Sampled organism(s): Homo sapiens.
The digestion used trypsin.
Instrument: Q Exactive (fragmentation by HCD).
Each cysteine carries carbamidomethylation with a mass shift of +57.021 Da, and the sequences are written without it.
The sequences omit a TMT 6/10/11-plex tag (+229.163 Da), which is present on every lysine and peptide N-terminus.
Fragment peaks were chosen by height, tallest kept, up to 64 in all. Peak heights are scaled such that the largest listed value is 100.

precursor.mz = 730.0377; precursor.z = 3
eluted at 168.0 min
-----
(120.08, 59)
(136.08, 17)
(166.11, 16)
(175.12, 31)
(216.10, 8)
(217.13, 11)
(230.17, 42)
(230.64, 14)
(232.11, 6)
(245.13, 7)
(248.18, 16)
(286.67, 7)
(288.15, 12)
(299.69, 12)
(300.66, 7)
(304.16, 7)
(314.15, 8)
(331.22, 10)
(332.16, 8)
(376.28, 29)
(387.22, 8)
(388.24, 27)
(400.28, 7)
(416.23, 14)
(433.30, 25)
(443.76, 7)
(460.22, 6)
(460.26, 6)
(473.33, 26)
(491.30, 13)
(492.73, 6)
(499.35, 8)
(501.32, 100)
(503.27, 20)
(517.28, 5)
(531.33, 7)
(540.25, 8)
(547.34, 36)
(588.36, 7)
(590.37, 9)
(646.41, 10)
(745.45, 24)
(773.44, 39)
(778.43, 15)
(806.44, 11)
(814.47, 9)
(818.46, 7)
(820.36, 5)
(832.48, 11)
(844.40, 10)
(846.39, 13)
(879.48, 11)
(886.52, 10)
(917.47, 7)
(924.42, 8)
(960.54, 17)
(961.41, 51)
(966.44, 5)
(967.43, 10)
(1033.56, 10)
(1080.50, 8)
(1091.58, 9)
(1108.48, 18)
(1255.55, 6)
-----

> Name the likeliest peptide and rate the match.
TGIPFSQMIFFDDERR
Assignment confidence: almost certain, 99%

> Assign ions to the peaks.
y1+ at 175.12; y2++ at 166.11; y3+ at 460.26; y3++ at 230.64; y4++ at 288.15; y7++ at 492.73; y13++ at 844.40; b1+ at 331.22; b2+ at 388.24; b3+ at 501.32; b5+ at 745.45; b6+ at 832.48; b7+ at 960.54; b8+ at 1091.58; y6-NH3+ at 820.36; y7-H2O+ at 966.44; y7-NH3+ at 967.43; b6-H2O+ at 814.47; a3+ at 473.33; internal-SQ at 216.10; internal-PF-CO at 217.13; internal-PF at 245.13; internal-PFS-H2O at 314.15; internal-PFS at 332.16; internal-PFSQ at 460.22; F immonium at 120.08; intact tag at 230.17

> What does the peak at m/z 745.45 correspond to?
The identity of the m/z 745.45 peak is b5+: the first 5 residues (TGIPF), charge 1+.

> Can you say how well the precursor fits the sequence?
With a calculated m/z of 730.0401, the error comes to -3.3 ppm.